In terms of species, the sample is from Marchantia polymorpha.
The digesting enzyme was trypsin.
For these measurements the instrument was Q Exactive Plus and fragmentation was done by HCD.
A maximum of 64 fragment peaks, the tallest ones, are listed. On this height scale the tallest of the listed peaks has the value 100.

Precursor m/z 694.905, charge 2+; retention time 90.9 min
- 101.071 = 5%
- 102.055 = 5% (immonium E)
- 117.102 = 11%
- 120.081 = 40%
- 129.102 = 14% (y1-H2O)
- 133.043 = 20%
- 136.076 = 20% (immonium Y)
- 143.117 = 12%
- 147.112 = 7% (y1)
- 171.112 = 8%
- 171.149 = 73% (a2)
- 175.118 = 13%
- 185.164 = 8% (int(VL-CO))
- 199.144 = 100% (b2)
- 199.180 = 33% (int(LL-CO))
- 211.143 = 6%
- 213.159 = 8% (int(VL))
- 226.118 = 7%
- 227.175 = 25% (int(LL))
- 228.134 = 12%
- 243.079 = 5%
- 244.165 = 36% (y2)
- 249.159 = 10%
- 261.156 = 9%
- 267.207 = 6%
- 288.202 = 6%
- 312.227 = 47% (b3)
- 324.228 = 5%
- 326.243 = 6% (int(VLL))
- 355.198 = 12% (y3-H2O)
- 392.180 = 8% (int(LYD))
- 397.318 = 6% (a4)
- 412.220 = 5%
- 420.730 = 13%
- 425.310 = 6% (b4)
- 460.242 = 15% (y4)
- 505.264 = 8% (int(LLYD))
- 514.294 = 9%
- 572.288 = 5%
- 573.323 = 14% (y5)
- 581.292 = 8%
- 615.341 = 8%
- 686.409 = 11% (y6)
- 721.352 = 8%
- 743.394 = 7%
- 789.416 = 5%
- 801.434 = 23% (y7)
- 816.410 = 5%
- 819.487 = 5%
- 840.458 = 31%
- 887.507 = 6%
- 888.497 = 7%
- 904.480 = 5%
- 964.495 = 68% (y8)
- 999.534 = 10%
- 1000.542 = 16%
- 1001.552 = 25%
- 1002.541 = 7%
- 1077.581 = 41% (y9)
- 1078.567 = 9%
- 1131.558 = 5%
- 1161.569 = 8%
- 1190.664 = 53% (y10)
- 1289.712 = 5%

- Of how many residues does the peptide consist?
  Length: 12 residues.

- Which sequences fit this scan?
  VVLLYDILSEPK
Reliability: 0.99
Alternatives: none

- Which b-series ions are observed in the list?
  b2, b3 and b4.

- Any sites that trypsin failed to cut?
  There are none.